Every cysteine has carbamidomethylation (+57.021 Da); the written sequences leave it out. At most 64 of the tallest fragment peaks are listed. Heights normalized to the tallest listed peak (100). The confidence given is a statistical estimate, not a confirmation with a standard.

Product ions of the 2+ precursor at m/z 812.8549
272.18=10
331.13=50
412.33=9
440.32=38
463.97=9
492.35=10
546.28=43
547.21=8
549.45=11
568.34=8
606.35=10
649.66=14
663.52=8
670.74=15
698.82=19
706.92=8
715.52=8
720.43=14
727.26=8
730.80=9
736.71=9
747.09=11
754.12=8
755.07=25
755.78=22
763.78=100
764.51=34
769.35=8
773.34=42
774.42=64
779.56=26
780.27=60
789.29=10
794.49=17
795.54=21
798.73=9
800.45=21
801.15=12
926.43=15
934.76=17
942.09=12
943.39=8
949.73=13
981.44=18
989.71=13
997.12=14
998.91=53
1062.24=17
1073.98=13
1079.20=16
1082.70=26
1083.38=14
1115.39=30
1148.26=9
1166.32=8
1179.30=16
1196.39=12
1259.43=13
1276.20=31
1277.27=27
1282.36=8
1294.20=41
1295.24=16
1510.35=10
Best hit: LDNS(+79.97)PNMNISQPSK [high, 99%]
Calculated monoisotopic mass: 1623.6964 Da; Precursor mass error: -0.7 ppm; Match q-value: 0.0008; Protein match: Nuclear receptor coactivator 3 (Ncoa3, O09000); Measured neutral mass: 1623.695 Da
Fragment annotation: 331.13 is y3, 546.28 is y5, 547.21 is y5 13C, 698.82 is y12²⁺, 754.12 is b7-H3PO4, 763.78 is p-H3PO4²⁺, 773.34 is y7, 981.44 is b9-H3PO4, 1062.24 is b9-NH3, 1079.20 is b9, 1115.39 is y10, 1148.26 is b10-H2O, 1166.32 is b10, 1196.39 is b11-H3PO4, 1282.36 is y11, 1294.20 is b11, 1295.24 is b11 13C

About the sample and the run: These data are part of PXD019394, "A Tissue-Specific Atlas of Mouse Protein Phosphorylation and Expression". The sample analysed here came from Mus musculus. Sample conditions: run type: fraction series; material: testis; extract: phosphopeptides, SCX-IMAC enrichment; fraction: 4. The protein sample was treated with trypsin for digestion. The mass spectrometer used was LTQ Orbitrap, with CID as the fragmentation method. Fragment masses are of low resolution, good to about 0.5 m/z.